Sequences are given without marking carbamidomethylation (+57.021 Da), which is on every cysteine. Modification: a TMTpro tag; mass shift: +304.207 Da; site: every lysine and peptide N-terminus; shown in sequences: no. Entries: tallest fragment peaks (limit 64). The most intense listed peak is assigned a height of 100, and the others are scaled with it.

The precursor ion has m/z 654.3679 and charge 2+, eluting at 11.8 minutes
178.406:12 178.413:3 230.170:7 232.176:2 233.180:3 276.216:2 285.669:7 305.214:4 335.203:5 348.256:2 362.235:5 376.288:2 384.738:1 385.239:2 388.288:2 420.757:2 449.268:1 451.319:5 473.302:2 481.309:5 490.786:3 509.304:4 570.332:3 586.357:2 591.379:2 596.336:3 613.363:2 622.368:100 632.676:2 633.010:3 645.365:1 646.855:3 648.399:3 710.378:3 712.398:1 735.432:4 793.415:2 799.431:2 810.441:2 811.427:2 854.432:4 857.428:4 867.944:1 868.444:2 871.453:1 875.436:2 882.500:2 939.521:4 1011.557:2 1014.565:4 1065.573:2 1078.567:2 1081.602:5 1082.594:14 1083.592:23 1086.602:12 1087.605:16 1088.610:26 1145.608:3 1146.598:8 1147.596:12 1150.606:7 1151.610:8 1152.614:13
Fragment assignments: 451.319 = y1, 712.398 = y4, 799.431 = y5, 362.235 = b1, 509.304 = b2, 596.336 = b3, 710.378 = b5, 591.379 = y3-CH4SO, 648.399 = y4-CH4SO, 735.432 = y5-CH4SO, 882.500 = y6-CH4SO, 793.415 = b6-CH4SO, 481.309 = a2, 622.368 = precursor-CH4SO^2, 645.365 = precursor-H2O^2, 305.214 = intact tag
First choice: GFSGGM[+15.9949]K
Match probability: 0.90
Modified residues: oxidation on M6
Calculated monoisotopic mass: 1306.7201 Da
Matched intensity: 37%
Residues whose order the peaks leave open: none

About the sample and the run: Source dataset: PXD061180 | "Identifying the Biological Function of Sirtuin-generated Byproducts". The origin of the sample is Homo sapiens. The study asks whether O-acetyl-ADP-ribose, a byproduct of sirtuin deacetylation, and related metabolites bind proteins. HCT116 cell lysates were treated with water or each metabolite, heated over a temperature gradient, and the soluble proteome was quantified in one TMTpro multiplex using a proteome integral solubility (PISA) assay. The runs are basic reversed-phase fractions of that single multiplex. Sample details: strain: HCT116; material: cell lysate; extract: soluble fraction after 48-58 °C heat gradient; multiplexed treatments: water control, O-acetyl-ADP-ribose, ADP-ribose, nicotinamide, NAD, AMP (1 mM each). The digest was prepared with trypsin. Instrument: Orbitrap Fusion Lumos, HCD.